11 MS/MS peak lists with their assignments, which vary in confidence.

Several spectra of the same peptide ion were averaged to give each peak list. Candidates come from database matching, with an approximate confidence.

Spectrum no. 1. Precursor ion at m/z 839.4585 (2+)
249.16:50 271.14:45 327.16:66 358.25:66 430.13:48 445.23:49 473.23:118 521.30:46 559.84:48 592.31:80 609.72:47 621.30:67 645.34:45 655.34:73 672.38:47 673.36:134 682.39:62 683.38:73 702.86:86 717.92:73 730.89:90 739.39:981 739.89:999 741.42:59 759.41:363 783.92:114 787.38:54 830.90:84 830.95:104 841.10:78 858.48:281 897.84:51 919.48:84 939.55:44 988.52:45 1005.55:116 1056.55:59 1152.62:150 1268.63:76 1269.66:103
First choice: LSPIDFFVSTVDPLK (prob. 0.90)
Monoisotopic mass: 1676.9025 Da
Explained intensity: 65%
Backbone bonds with an ion: 6 of 14
Peaks accounted for:
672.38 y6
759.41 y7 +S
858.48 y8 +V
1005.55 y9 +F
1152.62 y10 +F
739.39 y13++ +PID
673.36 b6
919.48 b8 +FV
730.89 y13-NH3++
655.34 b6-H2O
473.23 int(PIDF)
739.89 y13++ M+1

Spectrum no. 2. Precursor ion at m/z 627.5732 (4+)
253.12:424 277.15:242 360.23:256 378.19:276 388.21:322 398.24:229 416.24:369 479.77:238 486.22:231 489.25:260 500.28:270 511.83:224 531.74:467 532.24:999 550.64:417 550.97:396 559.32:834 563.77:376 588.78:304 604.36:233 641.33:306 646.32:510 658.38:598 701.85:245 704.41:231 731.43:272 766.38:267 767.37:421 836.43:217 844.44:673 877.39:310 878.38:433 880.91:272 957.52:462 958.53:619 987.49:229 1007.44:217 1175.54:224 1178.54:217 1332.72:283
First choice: LHHTMADAQGLVQ(+0.98)FLDAVAELAR (prob. 0.45); LHHTMADAQ(+0.98)GLVQFLDAVAELAR (prob. 0.45)
Peaks accounted for under the best match:
559.32 y5
658.38 y6 +V
844.44 y8 +DA
957.52 y9 +L
1332.72 y12 +VQ(+0.98)F
388.21 b3 +LHH
489.25 b4 +T
877.39 b8
531.74 b10++ +QG
1175.54 b11 +L
641.33 y6-NH3
767.37 b14-NH3++
880.91 b16-H2O++

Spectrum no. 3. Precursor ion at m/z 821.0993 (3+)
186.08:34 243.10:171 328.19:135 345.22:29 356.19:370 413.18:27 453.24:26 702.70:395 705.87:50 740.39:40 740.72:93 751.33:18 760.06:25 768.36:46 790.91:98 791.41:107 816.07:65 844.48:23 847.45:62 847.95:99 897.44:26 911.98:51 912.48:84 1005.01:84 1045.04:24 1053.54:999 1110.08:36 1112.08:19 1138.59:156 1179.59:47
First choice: NAGLPWELGLAETHQTLVAN(+0.98)GLR (prob. 0.90)
Monoisotopic mass: 2460.2761 Da
Explained intensity: 83%
Backbone bonds with an ion: 10 of 22
Peaks accounted for:
345.22 y3 +GLR
844.48 y8
705.87 y13++
790.91 y15++ +GL
847.45 y16++ +L
911.98 y17++ +E
1005.01 y18++ +W
1053.54 y19++ +P
1110.08 y20++ +L
740.39 y20+++
1138.59 y21++ +G
186.08 b2 +NA
243.10 b3 +G
356.19 b4 +L
453.24 b5 +P
768.36 b7 +WE
328.19 y3-NH3
1045.04 y19-NH3++
751.33 b7-NH3
413.18 int(PWE)
740.72 y20+++ M+1
791.41 y15++ M+1
847.95 y16++ M+1
912.48 y17++ M+1

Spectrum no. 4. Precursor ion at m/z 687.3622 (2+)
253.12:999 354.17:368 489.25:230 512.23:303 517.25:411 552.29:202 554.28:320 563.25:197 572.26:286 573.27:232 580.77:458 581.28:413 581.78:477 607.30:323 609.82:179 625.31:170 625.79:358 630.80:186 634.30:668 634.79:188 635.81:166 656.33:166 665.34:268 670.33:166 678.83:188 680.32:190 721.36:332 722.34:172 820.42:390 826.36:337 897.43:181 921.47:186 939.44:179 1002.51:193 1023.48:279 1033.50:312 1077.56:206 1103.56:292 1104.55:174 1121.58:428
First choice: LVQHENVTVTPH (prob. 0.99)
Monoisotopic mass: 1372.7099 Da
Explained intensity: 57%
Backbone bonds with an ion: 10 of 11
Peaks accounted for:
253.12 y2 +PH
354.17 y3 +T
554.28 y5 +TV
1033.50 y9
517.25 y9++
581.28 y10++ +Q
630.80 y11++ +V
607.30 b5
721.36 b6 +N
820.42 b7 +V
921.47 b8 +T
1121.58 b10 +VT
609.82 b11++ +P
572.26 y10-H2O++
1002.51 b9-H2O
1103.56 b10-H2O
1104.55 b10-NH3
552.29 b10-H2O++
678.83 prec-NH3++
581.78 y10++ M+1

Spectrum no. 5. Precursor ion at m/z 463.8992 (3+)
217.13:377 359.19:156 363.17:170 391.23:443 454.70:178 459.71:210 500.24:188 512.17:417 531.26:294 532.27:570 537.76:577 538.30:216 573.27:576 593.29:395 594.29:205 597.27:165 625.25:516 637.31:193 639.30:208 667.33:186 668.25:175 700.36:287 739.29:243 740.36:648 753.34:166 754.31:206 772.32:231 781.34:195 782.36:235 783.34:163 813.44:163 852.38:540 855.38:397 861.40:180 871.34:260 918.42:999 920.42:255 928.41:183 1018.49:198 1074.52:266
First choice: LMAGVGSHDDLFK (prob. 0.90)
Monoisotopic mass: 1388.6758 Da
Explained intensity: 31%
Backbone bonds with an ion: 5 of 12
Peaks accounted for:
637.31 y5
861.40 y7 +SH
918.42 y8 +G
459.71 y8++
1074.52 y10 +GV
537.76 y10++
573.27 y11++ +A
753.34 b8
500.24 y9-H2O++
217.13 a2

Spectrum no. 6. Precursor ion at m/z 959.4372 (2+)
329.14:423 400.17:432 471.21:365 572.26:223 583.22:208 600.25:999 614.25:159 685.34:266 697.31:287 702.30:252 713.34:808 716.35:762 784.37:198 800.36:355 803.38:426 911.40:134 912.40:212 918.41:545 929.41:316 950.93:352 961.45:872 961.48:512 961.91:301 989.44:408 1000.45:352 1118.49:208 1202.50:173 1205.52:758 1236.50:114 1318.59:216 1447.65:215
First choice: NDVAAEISEADSPEDSLR (prob. 0.99)
Monoisotopic mass: 1916.8599 Da
Explained intensity: 77%
Backbone bonds with an ion: 10 of 17
Peaks accounted for:
716.35 y6
803.38 y7 +S
918.41 y8 +D
989.44 y9 +A
1118.49 y10 +E
1205.52 y11 +S
1318.59 y12 +I
1447.65 y13 +E
329.14 b3 +NDV
400.17 b4 +A
471.21 b5 +A
600.25 b6 +E
713.34 b7 +I
800.36 b8 +S
929.41 b9 +E
1000.45 b10 +A
1202.50 b12 +DS
583.22 b6-NH3
911.40 b9-H2O
912.40 b9-NH3
572.26 a6
685.34 a7
950.93 prec-NH3++

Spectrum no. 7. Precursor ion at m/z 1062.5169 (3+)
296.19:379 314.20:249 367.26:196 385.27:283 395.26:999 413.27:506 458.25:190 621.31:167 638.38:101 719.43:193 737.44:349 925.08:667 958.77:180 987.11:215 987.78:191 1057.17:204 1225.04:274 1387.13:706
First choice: LLSVPAGVGGADDEAAAVHFAC(+57.02)NGWVYPVDK (prob. 0.60)
Peaks accounted for:
458.25 y4
621.31 y5 +Y
1225.04 y23++
1387.13 y27++
987.11 y29+++ +SV
314.20 b3 +LLS
413.27 b4 +V
638.38 b7 +PAG
737.44 b8 +V
296.19 b3-H2O
395.26 b4-H2O
719.43 b8-H2O
385.27 a4

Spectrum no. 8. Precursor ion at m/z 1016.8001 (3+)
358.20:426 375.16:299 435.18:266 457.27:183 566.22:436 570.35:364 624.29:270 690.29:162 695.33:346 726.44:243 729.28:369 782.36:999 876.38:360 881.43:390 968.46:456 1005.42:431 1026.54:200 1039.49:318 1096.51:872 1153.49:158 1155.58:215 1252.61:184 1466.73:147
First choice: NYPIDSWEFGNELSGSGVGASVSAEQYGK (prob. 0.90)
Monoisotopic mass: 3047.3785 Da
Explained intensity: 63%
Backbone bonds with an ion: 12 of 28
Peaks accounted for:
624.29 y5
695.33 y6 +A
782.36 y7 +S
881.43 y8 +V
968.46 y9 +S
1039.49 y10 +A
1096.51 y11 +G
1252.61 y13 +GV
375.16 b3 +NYP
690.29 b6 +IDS
876.38 b7 +W
1005.42 b8 +E

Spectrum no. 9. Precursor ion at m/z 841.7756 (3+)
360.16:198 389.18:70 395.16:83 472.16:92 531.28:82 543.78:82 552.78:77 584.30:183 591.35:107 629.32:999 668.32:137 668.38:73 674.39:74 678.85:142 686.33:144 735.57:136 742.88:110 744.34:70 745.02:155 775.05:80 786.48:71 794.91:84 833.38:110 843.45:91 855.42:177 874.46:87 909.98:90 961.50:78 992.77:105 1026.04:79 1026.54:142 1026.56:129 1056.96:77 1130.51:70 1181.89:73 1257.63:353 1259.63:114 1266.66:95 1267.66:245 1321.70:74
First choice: LMDLPGVEALQVPGN(+0.98)SDGQTLIVR (prob. 0.85)
Monoisotopic mass: 2522.3050 Da
Explained intensity: 49%
Backbone bonds with an ion: 7 of 23
Peaks accounted for:
786.48 y7
1257.63 y12
629.32 y12++
678.85 y13++ +V
742.88 y14++ +Q
1026.04 y20++
360.16 b3 +LMD
855.42 b8
1266.66 b12
543.78 y10-NH3++
472.16 int(PGN(+0.98)SD)
1026.54 y20++ M+1
1026.56 y20++ M+1

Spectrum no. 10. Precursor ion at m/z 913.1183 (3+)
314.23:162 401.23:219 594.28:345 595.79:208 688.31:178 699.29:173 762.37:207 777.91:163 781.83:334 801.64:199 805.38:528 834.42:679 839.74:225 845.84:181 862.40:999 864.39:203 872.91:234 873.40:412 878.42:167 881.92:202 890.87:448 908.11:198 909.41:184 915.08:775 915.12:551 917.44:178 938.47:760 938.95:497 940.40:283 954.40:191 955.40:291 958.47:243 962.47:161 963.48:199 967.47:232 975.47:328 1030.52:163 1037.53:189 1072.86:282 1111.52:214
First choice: LGIFDKPSNNQWFSQLGPNSVC(+57.02)TK (prob. 0.90)
Monoisotopic mass: 2736.3330 Da
Explained intensity: 36%
Backbone bonds with an ion: 6 of 23
Peaks accounted for:
594.28 y5
805.38 y7 +PN
862.40 y8 +G
975.47 y9 +L
595.79 y11++ +SQ
762.37 y13++ +WF
881.92 b15++
938.47 b16++ +L
958.47 y9-NH3
872.91 b15-H2O++
873.40 b15-NH3++

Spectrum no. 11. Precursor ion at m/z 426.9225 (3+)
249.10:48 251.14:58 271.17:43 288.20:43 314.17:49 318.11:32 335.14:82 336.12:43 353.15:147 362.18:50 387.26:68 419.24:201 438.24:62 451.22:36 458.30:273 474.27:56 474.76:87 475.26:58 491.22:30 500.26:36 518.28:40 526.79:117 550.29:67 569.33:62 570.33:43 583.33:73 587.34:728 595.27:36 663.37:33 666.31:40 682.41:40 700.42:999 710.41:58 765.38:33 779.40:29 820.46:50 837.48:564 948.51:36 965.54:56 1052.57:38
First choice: LLSQHLEAVIR (prob. 0.99)
Monoisotopic mass: 1277.7456 Da
Explained intensity: 87%
Backbone bonds with an ion: 9 of 10
Peaks accounted for:
288.20 y2 +IR
387.26 y3 +V
458.30 y4 +A
587.34 y5 +E
700.42 y6 +L
837.48 y7 +H
419.24 y7++
965.54 y8 +Q
1052.57 y9 +S
526.79 y9++
583.33 y10++ +L
271.17 y2-NH3
569.33 y5-H2O
682.41 y6-H2O
820.46 y7-NH3
948.51 y8-NH3
474.27 y8-H2O++
474.76 y8-NH3++
518.28 y9-NH3++
251.14 int(HL)
314.17 int(LEA)
335.14 int(SQH-H2O)
353.15 int(SQH)
451.22 int(HLEA)
475.26 y8-NH3++ M+1
570.33 y5-H2O M+1

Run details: The sample is from Zea mays. MS2 fragmentation method: CID.